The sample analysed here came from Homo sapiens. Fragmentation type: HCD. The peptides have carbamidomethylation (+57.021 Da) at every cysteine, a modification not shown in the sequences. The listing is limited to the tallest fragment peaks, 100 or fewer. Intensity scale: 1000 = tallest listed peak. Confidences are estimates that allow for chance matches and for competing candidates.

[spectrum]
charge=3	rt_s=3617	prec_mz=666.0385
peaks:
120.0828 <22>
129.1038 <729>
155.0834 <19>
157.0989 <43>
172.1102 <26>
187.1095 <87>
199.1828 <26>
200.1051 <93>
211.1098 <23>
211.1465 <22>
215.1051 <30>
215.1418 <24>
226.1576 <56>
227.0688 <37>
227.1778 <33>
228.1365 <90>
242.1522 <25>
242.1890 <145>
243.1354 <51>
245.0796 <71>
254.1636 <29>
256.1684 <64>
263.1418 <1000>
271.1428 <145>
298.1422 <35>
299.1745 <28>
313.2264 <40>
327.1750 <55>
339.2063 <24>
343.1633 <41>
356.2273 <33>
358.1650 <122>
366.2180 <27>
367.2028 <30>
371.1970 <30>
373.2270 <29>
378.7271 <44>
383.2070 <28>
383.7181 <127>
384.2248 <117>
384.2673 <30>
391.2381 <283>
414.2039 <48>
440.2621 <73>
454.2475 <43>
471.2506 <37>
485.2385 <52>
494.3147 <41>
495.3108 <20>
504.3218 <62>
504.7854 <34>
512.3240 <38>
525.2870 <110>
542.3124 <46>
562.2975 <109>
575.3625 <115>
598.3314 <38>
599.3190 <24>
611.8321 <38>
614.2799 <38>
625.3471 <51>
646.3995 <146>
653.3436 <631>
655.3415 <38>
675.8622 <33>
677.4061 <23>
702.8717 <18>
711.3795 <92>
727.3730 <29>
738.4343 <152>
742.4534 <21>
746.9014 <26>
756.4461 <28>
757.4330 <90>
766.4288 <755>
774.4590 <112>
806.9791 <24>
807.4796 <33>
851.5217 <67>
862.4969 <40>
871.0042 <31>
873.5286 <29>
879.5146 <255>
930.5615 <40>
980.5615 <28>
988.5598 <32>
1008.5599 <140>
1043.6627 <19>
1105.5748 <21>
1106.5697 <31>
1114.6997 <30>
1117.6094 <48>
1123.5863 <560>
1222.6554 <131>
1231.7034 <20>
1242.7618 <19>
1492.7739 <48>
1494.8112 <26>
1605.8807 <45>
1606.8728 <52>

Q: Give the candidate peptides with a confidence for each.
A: RPEAAQLLEDVQAALKPF
Conf.: 99%

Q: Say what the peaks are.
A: F immonium at 120.0828; int AQ-CO at 172.1102; int DV-CO at 187.1095; int LL-CO at 199.1828; int AQ at 200.1051; int DV at 215.1051; int LE-CO at 215.1418; int KP at 226.1576; int ED-H2O at 227.0688; int LL at 227.1778; int VQ at 228.1365; int QL at 242.1522; int LK at 242.1890; int LE at 243.1354; int ED at 245.0796; b2 at 254.1636; int AAL at 256.1684; y2 at 263.1418; int AAQ at 271.1428; int PEA at 298.1422; int VQA at 299.1745; int ALK at 313.2264; b6++ at 327.1750; int DVQ at 343.1633; int LED at 358.1650; y3-H2O at 373.2270; b3 at 383.2070; b7++ at 383.7181; int AALK at 384.2673; y3 at 391.2381; int DVQA at 414.2039; b8++ at 440.2621; b4 at 454.2475; int LLED at 471.2506; y4 at 504.3218; b9++ at 504.7854; b5 at 525.2870; b10++ at 562.2975; y5 at 575.3625; b11++ at 611.8321; a6 at 625.3471; y6 at 646.3995; b6 at 653.3436; b12++ at 675.8622; b13-NH3++ at 702.8717; b13++ at 711.3795; a7 at 738.4343; b14++ at 746.9014; y7-NH3 at 757.4330; b7 at 766.4288; y7 at 774.4590; a8 at 851.5217; y8 at 873.5286; b8 at 879.5146; a9 at 980.5615; y9 at 988.5598; b9 at 1008.5599; b10-H2O at 1105.5748; b10-NH3 at 1106.5697; y10 at 1117.6094; b10 at 1123.5863; b11 at 1222.6554; b15 at 1605.8807; b15 iso1 at 1606.8728

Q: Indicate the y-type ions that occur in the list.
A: y2, y3, y4, y5, y6, y7, y8, y9 and y10.

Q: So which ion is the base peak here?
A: The ion at m/z 263.1418 is y2, corresponding to the last 2 residues (PF), charge 1+.